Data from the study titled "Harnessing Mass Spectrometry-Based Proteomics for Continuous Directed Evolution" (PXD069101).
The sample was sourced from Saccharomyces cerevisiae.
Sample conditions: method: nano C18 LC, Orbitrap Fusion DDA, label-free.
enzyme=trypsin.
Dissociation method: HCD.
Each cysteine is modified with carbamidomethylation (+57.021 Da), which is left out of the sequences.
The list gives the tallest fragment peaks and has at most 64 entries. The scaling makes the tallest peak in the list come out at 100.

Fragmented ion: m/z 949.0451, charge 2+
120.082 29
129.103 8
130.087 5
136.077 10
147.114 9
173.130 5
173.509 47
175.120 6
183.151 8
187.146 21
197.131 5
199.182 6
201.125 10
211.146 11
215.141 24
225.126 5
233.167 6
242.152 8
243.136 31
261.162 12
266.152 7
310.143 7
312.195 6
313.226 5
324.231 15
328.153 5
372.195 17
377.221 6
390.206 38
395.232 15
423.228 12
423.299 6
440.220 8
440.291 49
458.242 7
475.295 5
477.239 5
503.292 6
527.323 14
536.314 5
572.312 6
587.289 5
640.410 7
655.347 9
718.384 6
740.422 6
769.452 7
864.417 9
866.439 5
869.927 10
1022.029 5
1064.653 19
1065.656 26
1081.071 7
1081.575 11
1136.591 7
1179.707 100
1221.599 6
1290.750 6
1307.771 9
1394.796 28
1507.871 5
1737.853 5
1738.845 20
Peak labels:
y1: 147.114
y4: 440.291
y5: 527.323
y6: 640.410
y7: 769.452
y11: 1179.707
y12: 1307.771
y13: 1394.796
y14: 1507.871
b2: 243.136
b3: 390.206
b4: 503.292
b6: 718.384
y1-H2O: 129.103
y1-NH3: 130.087
y10-H2O: 1064.653
y12-NH3: 1290.750
b2-H2O: 225.126
b3-H2O: 372.195
b5-H2O: 572.312
a2: 215.141
a4: 475.295
internal LS-CO: 173.130
internal PV: 197.131
internal LS: 201.125
internal IF-CO: 233.167
internal IF: 261.162
internal LSPP: 395.232
F immonium: 120.082
Top hit: EIFLSQPSLLELSPPVK, probability 0.99
PTMs: none
Molecular formula: C89H145N19O26
Calculated mass: 1896.0608 Da
Precursor error: +7.8 ppm
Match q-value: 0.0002
From protein: Serine/threonine-protein phosphatase PP-Z1 (PPZ1, P26570)
Residues: 399-415
Taxon: Saccharomyces cerevisiae
Measured neutral mass: 1896.076 Da
Order not fixed by the main ion series: E1-I2, P7-L10, P14-V16